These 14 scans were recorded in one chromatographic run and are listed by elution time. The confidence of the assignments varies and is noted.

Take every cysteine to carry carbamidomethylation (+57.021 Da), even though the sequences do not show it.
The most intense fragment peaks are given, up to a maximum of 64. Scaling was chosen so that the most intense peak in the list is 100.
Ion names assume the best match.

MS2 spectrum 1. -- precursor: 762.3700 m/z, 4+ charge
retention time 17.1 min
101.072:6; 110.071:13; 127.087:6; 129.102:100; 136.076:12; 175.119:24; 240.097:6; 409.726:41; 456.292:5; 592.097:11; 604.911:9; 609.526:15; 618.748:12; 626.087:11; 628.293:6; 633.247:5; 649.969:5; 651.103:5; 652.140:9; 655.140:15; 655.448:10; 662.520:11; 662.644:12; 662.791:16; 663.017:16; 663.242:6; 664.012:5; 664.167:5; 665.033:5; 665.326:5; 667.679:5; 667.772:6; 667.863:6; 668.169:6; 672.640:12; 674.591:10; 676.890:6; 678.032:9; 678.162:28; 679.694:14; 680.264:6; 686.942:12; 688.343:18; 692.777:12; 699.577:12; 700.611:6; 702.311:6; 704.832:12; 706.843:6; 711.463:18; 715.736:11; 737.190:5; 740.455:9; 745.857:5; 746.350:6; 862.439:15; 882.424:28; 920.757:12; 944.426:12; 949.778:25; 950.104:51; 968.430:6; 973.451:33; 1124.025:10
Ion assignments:
* 175.119 = y1
* 409.726 = y6²⁺
* 688.343 = y11²⁺
* 745.857 = y12²⁺
* 882.424 = y23³⁺
* 1124.025 = y19²⁺
Potential peptides: {"KASNGNARPETVTNDDEEALDEETKRR at M+1": "55%"}

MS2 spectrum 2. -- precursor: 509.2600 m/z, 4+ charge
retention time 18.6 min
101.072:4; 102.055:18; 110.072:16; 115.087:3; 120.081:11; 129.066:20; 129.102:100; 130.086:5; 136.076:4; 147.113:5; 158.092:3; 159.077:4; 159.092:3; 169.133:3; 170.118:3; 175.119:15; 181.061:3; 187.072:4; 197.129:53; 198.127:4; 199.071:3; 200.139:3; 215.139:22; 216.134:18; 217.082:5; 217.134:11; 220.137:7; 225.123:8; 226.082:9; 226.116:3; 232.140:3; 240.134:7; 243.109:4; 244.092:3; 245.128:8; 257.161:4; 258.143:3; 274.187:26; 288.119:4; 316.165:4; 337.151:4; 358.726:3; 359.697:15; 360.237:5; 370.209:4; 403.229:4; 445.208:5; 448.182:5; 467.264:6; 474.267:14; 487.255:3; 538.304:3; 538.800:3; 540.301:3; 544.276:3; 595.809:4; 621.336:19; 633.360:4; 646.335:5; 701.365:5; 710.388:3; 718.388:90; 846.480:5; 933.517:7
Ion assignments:
* 101.072 = Imm-Q
* 102.055 = a1
* 120.081 = Imm-F
* 158.092 = y1-NH3
* 159.077 = int(AS)
* 175.119 = y1
* 187.072 = int(DA)
* 199.071 = int(TD-H2O)
* 215.139 = a2
* 216.134 = int(SK)
* 217.082 = int(TD)
* 217.134 = int(PF-CO)
* 225.123 = b2-H2O
* 244.092 = int(N(deam)Q)
* 245.128 = int(PF)
* 257.161 = y2-NH3
* 274.187 = y2
* 288.119 = int(TDA)
* 316.165 = int(PFA)
* 359.697 = y6²⁺
* 403.229 = y3
* 445.208 = int(PFAE)
* 467.264 = y8²⁺
* 474.267 = y4
* 538.304 = y10²⁺
* 544.276 = int(PFAEV)
* 595.809 = y11²⁺
* 621.336 = y5
* 646.335 = y12²⁺
* 701.365 = y6-NH3
* 710.388 = y13²⁺
* 718.388 = y6
* 846.480 = y7
* 933.517 = y8
Potential peptides: {"EIEN(deam)QKTDAASKPFAEVR": "60%", "EIENQ(deam)KTDAASKPFAEVR": "35%"}
The fragments leave the site open.

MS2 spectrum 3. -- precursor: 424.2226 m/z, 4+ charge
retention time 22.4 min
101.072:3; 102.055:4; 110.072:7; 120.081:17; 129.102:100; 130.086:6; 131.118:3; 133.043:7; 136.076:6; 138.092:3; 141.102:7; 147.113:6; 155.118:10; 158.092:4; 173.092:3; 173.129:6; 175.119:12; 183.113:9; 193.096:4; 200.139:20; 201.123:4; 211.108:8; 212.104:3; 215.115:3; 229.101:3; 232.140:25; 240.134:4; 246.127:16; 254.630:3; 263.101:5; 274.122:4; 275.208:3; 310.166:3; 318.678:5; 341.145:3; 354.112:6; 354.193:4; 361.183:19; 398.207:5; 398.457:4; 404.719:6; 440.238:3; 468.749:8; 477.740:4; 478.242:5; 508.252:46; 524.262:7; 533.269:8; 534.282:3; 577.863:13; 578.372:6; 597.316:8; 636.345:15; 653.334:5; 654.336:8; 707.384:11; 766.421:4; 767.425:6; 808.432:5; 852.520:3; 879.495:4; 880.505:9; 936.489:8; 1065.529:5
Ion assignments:
* 102.055 = Imm-E
* 120.081 = Imm-F
* 133.043 = Imm-C(cam)
* 158.092 = y1-NH3
* 173.092 = int(AT)
* 175.119 = y1
* 200.139 = a2
* 211.108 = b2-NH3
* 215.115 = y2-NH3
* 232.140 = y2
* 246.127 = int(LC-CO)
* 254.630 = y4²⁺
* 274.122 = int(LC)
* 310.166 = y5-NH3²⁺
* 318.678 = y5²⁺
* 354.193 = y6²⁺
* 361.183 = y3
* 404.719 = y7²⁺
* 440.238 = y8²⁺
* 468.749 = y9²⁺
* 508.252 = y4
* 524.262 = y10-H2O²⁺
* 533.269 = y10²⁺
* 597.316 = y11²⁺
* 636.345 = y5
* 707.384 = y6
* 808.432 = y7
* 936.489 = y9
* 1065.529 = y10
Potential peptides: {"NLCIKEGATAKFEGR": "99%"}
Elemental formula: C72H120N22O23S
Precursor error: -0.3 ppm

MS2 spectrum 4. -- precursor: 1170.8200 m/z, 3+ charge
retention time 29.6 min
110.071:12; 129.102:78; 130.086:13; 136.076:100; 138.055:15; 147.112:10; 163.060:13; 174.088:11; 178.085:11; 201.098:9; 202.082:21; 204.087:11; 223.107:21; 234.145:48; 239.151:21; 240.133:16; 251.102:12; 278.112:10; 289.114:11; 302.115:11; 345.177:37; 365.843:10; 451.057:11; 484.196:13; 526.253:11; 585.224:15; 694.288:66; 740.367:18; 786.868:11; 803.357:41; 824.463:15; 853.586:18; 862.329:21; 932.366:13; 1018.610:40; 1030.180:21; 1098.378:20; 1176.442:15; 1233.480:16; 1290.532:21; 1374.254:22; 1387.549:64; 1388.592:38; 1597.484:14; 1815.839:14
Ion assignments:
* 110.071 = Imm-H
* 129.102 = y1-H2O
* 130.086 = y1-NH3
* 136.076 = Imm-Y
* 147.112 = y1
* 174.088 = int(SN-CO)
* 202.082 = int(SN)
* 223.107 = int(SY-CO)
* 234.145 = y2
* 239.151 = b2-H2O
* 240.133 = b2-NH3
* 251.102 = int(SY)
* 278.112 = int(YN)
* 289.114 = int(SNS)
* 345.177 = y3-H2O
* 526.253 = y4
* 694.288 = y14²⁺
* 803.357 = y6
* 1233.480 = y12
* 1290.532 = y13
* 1387.549 = y14
Potential peptides: {"QKGYNHGQGSYSYSNSYN(deam)SPGGGGGSDYNYESK": "20%", "QKGYN(deam)HGQGSYSYSNSYNSPGGGGGSDYNYESK": "10%", "QKGYNHGQGSYSYSN(deam)SYNSPGGGGGSDYNYESK": "10%", "QKGYNHGQ(deam)GSYSYSNSYNSPGGGGGSDYNYESK": "5%"}
The fragments leave the site open.

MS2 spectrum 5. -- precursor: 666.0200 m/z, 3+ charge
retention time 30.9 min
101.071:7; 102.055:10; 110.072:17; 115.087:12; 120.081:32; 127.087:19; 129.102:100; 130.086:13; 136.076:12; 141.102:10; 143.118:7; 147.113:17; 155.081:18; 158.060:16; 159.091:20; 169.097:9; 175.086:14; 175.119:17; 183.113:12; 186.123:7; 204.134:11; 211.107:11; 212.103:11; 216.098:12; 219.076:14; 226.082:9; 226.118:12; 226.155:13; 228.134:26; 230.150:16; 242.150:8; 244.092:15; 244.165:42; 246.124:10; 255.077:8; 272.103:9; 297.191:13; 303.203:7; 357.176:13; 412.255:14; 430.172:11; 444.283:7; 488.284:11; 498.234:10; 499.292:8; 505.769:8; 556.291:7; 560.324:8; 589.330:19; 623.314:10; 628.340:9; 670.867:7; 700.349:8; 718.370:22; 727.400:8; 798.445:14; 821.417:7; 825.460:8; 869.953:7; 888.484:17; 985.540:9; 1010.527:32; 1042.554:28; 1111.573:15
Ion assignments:
* 102.055 = Imm-E
* 129.102 = y1-H2O
* 130.086 = y1-NH3
* 147.113 = y1
* 159.091 = Imm-W
* 211.107 = b2-NH3
* 226.155 = y2-H2O
* 228.134 = b2
* 244.165 = y2
* 297.191 = y3-H2O
* 357.176 = b3
* 412.255 = y4
* 430.172 = int(NEW)
* 444.283 = int(LTKT)
* 499.292 = y5
* 505.769 = y10²⁺
* 556.291 = y11²⁺
* 670.867 = y13²⁺
* 727.400 = y14²⁺
* 798.445 = y8
* 1010.527 = y10
* 1111.573 = y11
Potential peptides: {"INEWLTKTPDGNKSPAPK": "99%"}
Elemental formula: C89H142N24O28
Precursor error: -2.2 ppm

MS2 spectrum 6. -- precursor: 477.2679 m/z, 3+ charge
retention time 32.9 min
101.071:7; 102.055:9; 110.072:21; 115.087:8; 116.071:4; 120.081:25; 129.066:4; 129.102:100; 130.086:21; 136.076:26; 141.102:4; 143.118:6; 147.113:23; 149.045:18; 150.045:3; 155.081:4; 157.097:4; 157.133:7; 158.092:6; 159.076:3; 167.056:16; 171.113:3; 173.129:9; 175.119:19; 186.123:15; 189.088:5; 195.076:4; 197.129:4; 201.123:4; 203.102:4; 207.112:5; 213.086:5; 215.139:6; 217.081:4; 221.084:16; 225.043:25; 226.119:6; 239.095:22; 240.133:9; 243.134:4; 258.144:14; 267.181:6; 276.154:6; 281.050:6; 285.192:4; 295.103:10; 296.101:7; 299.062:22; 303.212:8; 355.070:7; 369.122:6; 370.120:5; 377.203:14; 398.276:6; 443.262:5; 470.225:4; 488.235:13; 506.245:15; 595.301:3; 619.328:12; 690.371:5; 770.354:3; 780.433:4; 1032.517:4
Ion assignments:
* 102.055 = Imm-E
* 129.102 = y1-H2O
* 130.086 = y1-NH3
* 141.102 = b3-H2O²⁺
* 143.118 = a2
* 147.113 = y1
* 171.113 = b2
* 258.144 = y2-H2O
* 276.154 = y2
* 285.192 = int(GKV)
* 377.203 = y3
* 398.276 = b4
* 488.235 = y4-H2O
* 506.245 = y4
* 619.328 = y5
* 690.371 = y6
* 1032.517 = y9
Potential peptides: {"IGKVLDNAIETEK": "99%"}
Elemental formula: C62H108N16O22
Precursor error: -0.4 ppm

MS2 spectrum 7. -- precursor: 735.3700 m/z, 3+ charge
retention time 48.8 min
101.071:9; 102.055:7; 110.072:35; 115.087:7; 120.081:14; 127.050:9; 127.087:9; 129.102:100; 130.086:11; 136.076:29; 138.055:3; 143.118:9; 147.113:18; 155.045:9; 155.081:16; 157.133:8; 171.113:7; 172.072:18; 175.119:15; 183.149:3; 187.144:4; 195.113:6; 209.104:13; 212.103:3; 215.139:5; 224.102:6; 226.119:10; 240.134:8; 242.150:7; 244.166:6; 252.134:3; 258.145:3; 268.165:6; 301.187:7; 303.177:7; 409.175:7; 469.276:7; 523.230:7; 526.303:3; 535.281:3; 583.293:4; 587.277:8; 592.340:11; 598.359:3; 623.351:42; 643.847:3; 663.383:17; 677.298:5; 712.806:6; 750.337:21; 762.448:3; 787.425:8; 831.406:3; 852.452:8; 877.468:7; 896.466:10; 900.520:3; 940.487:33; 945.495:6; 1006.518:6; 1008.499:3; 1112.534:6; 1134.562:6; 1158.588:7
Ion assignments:
* 101.071 = Imm-Q
* 129.102 = y1-H2O
* 130.086 = y1-NH3
* 136.076 = Imm-Y
* 147.113 = y1
* 155.045 = b2-NH3
* 172.072 = b2
* 226.119 = int(GPA)
* 244.166 = y2
* 252.134 = int(GPP)
* 268.165 = int(PGI)
* 301.187 = y3
* 469.276 = y5
* 526.303 = y6
* 623.351 = y7
* 831.406 = b18-NH3²⁺
* 896.466 = y19²⁺
* 940.487 = y10
* 1112.534 = y12
Potential peptides: {"GNSGPPGIVGQKGDPGYPGPAGPK": "90%"}
Elemental formula: C97H150N28O31
Precursor error: -6.4 ppm

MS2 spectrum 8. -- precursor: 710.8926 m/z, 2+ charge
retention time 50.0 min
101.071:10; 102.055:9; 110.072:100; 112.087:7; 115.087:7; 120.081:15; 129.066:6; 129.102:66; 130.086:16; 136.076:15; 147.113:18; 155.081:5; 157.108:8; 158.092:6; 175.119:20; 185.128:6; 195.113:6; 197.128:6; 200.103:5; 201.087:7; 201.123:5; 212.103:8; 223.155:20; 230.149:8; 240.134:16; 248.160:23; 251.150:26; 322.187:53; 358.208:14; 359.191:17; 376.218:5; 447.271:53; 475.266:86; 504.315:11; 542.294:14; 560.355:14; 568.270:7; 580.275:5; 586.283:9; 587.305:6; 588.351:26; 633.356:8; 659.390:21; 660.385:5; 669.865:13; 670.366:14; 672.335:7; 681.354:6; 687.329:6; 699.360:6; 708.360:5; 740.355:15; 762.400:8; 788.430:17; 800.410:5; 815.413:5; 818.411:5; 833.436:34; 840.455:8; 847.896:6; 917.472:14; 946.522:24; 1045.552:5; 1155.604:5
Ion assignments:
* 101.071 = Imm-Q
* 102.055 = Imm-E
* 110.072 = Imm-H
* 129.102 = y1-H2O
* 130.086 = y1-NH3
* 147.113 = y1
* 185.128 = int(LA)
* 197.128 = a2
* 201.087 = int(AE)
* 223.155 = int(LH-CO)
* 230.149 = y2-H2O
* 248.160 = y2
* 251.150 = int(LH)
* 322.187 = int(HLA)
* 358.208 = y3-H2O
* 359.191 = y3-NH3
* 376.218 = y3
* 447.271 = a4
* 475.266 = b4
* 504.315 = y4
* 542.294 = y9²⁺
* 560.355 = a5
* 588.351 = b5
* 633.356 = y5
* 659.390 = b6
* 762.400 = y6
* 788.430 = b7
* 833.436 = y7
* 917.472 = b8
* 946.522 = y8
* 1155.604 = b10-H2O
Potential peptides: {"(pyro)-QLLHLAEEKQTK": "99%"}
Elemental formula: C63H105N17O20
Precursor error: -1.1 ppm

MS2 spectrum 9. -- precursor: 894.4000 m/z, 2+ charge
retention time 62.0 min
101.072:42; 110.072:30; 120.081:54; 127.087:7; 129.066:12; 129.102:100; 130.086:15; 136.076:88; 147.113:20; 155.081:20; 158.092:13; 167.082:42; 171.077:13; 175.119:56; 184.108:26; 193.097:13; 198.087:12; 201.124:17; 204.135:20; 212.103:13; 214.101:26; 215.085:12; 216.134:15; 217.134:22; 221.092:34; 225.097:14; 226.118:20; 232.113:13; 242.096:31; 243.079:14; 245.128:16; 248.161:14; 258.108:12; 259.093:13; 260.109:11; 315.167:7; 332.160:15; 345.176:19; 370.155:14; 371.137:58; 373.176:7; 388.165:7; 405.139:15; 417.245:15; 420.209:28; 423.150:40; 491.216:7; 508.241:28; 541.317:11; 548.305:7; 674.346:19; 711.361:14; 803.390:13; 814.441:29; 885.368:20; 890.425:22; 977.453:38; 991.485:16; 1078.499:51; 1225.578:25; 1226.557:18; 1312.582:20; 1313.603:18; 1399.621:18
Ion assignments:
* 101.072 = a1
* 120.081 = Imm-F
* 158.092 = y1-NH3
* 175.119 = y1
* 232.113 = a2
* 242.096 = b2-H2O
* 243.079 = b2-NH3
* 260.109 = b2
* 370.155 = b3-H2O
* 371.137 = b3-NH3
* 388.165 = b3
* 417.245 = y3
* 674.346 = y5
* 803.390 = y6
* 890.425 = y7
* 977.453 = y8
* 1078.499 = y9
* 1225.578 = y10
* 1399.621 = y12
Potential peptides: {"QMQSSFTSSEQELER at M+1": "90%"}
Elemental formula: C72H115N21O30S

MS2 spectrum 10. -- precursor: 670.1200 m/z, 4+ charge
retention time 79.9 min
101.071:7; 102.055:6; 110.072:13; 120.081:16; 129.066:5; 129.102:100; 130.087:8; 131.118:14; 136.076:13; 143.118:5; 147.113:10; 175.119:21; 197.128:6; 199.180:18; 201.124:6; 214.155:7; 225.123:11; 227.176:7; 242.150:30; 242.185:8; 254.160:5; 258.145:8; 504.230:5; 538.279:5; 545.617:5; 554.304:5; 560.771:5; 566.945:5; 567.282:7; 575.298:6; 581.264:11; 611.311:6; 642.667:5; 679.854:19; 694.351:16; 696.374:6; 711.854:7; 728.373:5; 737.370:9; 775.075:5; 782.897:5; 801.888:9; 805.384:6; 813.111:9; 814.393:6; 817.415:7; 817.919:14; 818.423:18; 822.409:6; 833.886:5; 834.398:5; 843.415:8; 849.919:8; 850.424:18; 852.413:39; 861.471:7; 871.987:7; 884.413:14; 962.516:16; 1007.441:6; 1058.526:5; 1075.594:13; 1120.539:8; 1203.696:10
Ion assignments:
* 101.071 = Imm-Q
* 102.055 = Imm-E
* 129.102 = y1-H2O
* 130.087 = y1-NH3
* 147.113 = y1
* 214.155 = a2
* 225.123 = b2-NH3
* 242.150 = b2
* 258.145 = y2-H2O
* 575.298 = y5
* 775.075 = y21³⁺
* 861.471 = y8
* 871.987 = y16²⁺
* 962.516 = y9
* 1075.594 = y10
* 1203.696 = y11
Potential peptides: {"IQIPRPDDPSNQIKITGTKEGIEK": "90%"}
Elemental formula: C116H197N33O39
Precursor error: +2.3 ppm

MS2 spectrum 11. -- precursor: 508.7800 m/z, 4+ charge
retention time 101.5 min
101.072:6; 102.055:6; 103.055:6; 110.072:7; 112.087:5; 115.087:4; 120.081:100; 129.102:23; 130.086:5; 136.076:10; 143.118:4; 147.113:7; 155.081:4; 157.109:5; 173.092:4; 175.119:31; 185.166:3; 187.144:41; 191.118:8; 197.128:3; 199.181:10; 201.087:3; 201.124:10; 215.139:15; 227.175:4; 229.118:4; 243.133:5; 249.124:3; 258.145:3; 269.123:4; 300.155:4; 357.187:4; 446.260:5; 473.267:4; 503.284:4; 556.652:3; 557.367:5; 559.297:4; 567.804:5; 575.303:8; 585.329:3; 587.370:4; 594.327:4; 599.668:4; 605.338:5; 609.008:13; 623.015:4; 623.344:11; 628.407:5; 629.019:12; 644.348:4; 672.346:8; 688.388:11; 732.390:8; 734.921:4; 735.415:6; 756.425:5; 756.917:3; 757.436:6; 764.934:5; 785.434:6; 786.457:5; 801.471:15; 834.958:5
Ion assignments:
* 102.055 = Imm-E
* 112.087 = Imm-R-NH3
* 120.081 = Imm-F
* 157.109 = y1-H2O
* 175.119 = y1
* 191.118 = a2
* 357.187 = int(AER)
* 503.284 = y7²⁺
* 559.297 = y8-NH3²⁺
* 567.804 = y8²⁺
* 605.338 = y14³⁺
* 629.019 = y15³⁺
* 644.348 = a6
* 672.346 = b6
* 756.425 = y12-NH3²⁺
* 757.436 = a7
* 764.934 = y12²⁺
* 785.434 = b7
Potential peptides: {"FAERPALLELERFERR": "90%"}
Elemental formula: C91H146N28O25
Precursor error: -5.2 ppm

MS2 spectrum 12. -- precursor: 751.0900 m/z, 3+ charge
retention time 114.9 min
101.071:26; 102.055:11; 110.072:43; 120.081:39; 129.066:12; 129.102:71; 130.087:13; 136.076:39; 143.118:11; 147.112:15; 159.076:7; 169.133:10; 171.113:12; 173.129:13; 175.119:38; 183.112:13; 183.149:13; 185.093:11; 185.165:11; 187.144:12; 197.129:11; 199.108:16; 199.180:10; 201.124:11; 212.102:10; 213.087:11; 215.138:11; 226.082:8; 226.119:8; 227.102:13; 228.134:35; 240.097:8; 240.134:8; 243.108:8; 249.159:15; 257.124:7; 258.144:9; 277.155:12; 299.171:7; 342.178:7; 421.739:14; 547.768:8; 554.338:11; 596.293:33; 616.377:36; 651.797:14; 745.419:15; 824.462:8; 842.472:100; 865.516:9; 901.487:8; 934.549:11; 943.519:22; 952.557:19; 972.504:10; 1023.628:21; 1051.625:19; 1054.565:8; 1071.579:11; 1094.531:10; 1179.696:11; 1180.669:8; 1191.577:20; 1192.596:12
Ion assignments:
* 101.071 = a2
* 102.055 = Imm-E
* 129.066 = b2
* 175.119 = y1
* 228.134 = b3
* 240.134 = int(GSL-H2O)
* 258.144 = int(GSL)
* 421.739 = y8²⁺
* 554.338 = b6
* 616.377 = y6
* 745.419 = y7
* 824.462 = y8-H2O
* 842.472 = y8
* 934.549 = b10-H2O
* 943.519 = y9
* 952.557 = b10
* 1023.628 = a11
* 1051.625 = b11
* 1071.579 = y10
Potential peptides: {"GAVLGRPTLSVQQTPEGSLLAR at M+1": "85%"}
Elemental formula: C97H168N30O31

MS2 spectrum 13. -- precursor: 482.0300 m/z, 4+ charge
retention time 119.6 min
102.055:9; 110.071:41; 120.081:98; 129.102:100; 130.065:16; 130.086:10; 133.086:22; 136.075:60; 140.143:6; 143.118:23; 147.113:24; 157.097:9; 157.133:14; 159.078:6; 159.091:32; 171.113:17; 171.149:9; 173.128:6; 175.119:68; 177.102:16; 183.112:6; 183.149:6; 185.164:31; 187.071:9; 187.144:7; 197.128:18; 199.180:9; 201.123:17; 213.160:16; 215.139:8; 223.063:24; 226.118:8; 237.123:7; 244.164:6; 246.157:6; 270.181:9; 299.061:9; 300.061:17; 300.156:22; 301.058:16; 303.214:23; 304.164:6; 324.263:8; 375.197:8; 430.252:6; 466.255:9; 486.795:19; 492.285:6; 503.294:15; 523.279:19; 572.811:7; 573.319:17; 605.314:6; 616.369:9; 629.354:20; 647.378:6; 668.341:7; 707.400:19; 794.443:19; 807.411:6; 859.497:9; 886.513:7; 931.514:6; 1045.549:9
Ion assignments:
* 102.055 = Imm-E
* 110.071 = Imm-H
* 120.081 = Imm-F
* 143.118 = a2
* 171.113 = b2
* 175.119 = y1
* 270.181 = int(LVG)
* 300.156 = b3
* 303.214 = y2
* 466.255 = y7²⁺
* 523.279 = y8²⁺
* 572.811 = y9²⁺
* 629.354 = y10²⁺
* 647.378 = y5
* 707.400 = y12²⁺
* 794.443 = y6
* 931.514 = y7
* 1045.549 = y8
Potential peptides: {"IGELVGVLVNHFKSEKR": "99%"}
Elemental formula: C87H145N25O24
Precursor error: +0.8 ppm

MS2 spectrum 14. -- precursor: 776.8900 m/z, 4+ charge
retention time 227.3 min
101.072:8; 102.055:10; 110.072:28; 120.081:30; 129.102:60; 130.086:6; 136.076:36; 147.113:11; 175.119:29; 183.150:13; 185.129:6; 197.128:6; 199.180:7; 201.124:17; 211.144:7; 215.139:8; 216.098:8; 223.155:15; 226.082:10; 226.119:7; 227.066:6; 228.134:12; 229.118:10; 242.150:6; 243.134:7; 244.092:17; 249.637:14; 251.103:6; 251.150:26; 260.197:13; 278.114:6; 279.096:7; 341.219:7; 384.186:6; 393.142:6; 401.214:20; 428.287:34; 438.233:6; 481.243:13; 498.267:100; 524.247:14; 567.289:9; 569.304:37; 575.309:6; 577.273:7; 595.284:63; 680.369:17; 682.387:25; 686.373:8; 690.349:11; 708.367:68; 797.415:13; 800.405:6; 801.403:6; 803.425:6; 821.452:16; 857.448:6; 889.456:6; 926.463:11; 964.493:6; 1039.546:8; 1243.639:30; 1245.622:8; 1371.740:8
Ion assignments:
* 102.055 = Imm-E
* 110.072 = Imm-H
* 120.081 = Imm-F
* 136.076 = Imm-Y
* 175.119 = y1
* 185.129 = int(LA)
* 201.124 = int(DL-CO)
* 215.139 = int(LE-CO)
* 216.098 = int(NE-CO)
* 223.155 = a2
* 226.082 = int(NE-H2O)
* 228.134 = int(IN)
* 229.118 = int(DL)
* 243.134 = int(LE)
* 244.092 = int(NE)
* 249.637 = y4²⁺
* 251.103 = int(YD-CO)
* 251.150 = b2
* 278.114 = int(NY)
* 279.096 = int(YD)
* 341.219 = int(IIN)
* 384.186 = y3-NH3
* 393.142 = int(NYD)
* 401.214 = y3
* 481.243 = y4-NH3
* 498.267 = y4
* 524.247 = b5
* 567.289 = a6
* 569.304 = y5
* 577.273 = b6-H2O
* 595.284 = b6
* 680.369 = a7
* 682.387 = y6
* 686.373 = y12²⁺
* 708.367 = b7
* 797.415 = y7
* 821.452 = b8
* 926.463 = y8
* 1039.546 = y9
* 1243.639 = y11
* 1371.740 = y12
Potential peptides: {"HLASDAIINENYDYLKGFLEDLAPPER at M+1": "85%"}
Elemental formula: C140H211N35O45

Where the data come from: The sample is from Homo sapiens. Recorded for this sample: material: primary fibroblasts; treatment: untreated control; extract: nuclear protein fraction; method: LC-MS/MS Q Exactive, data-dependent, label-free. Protease used: trypsin. Spectra were acquired by HCD fragmentation.